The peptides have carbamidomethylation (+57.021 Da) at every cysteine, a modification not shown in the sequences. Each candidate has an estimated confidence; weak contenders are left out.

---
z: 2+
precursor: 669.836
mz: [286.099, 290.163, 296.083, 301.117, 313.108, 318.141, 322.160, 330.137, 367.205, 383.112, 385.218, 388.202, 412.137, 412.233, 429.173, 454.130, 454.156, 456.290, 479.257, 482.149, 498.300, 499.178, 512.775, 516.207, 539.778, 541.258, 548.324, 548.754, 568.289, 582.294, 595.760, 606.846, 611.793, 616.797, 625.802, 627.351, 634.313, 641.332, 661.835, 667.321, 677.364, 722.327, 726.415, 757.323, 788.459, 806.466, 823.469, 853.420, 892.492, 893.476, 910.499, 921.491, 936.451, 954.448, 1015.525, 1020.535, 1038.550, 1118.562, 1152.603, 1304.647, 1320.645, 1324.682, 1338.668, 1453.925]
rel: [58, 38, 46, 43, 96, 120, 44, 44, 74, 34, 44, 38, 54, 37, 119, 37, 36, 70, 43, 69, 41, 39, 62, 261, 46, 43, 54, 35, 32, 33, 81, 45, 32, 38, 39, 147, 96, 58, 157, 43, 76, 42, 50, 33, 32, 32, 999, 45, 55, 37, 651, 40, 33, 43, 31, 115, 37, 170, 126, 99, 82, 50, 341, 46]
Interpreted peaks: 385.22 is y3 +HTK, 498.30 is y4 +L, 627.35 is y5 +E, 726.42 is y6 +V, 823.47 is y7 +P, 412.23 is y7++, 910.50 is y8 +S, 1038.55 is y9 +Q, 1152.60 is y10 +N, 641.33 is y11++ +E, 301.12 is b3 +GEN, 429.17 is b4 +Q, 516.21 is b5 +S, 954.45 is b9, 367.21 is y3-H2O, 892.49 is y8-H2O, 893.48 is y8-NH3, 1020.54 is y9-H2O, 568.29 is y10-NH3++, 499.18 is b5-NH3, 936.45 is b9-H2O, 1338.67 is p, 677.36 is int. PVELHT
Best candidate: GENQSPVELHTK
How sure: 99%
Calculated monoisotopic mass: 1337.6575 Da | Cleavages seen: 9 of 11 | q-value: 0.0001 | Protein's organism: Homo sapiens | Order not fixed by the main ion series: H10-K12

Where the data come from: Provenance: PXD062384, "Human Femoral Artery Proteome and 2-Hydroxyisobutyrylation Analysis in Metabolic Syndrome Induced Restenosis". Species sampled: Homo sapiens. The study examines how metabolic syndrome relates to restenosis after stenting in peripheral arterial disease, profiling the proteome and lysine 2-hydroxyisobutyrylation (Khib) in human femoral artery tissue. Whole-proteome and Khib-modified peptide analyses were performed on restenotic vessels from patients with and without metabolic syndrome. The digest was prepared with trypsin. Data were collected on timsTOF Pro. Charge deconvolution was applied to those fragments whose charge was readable.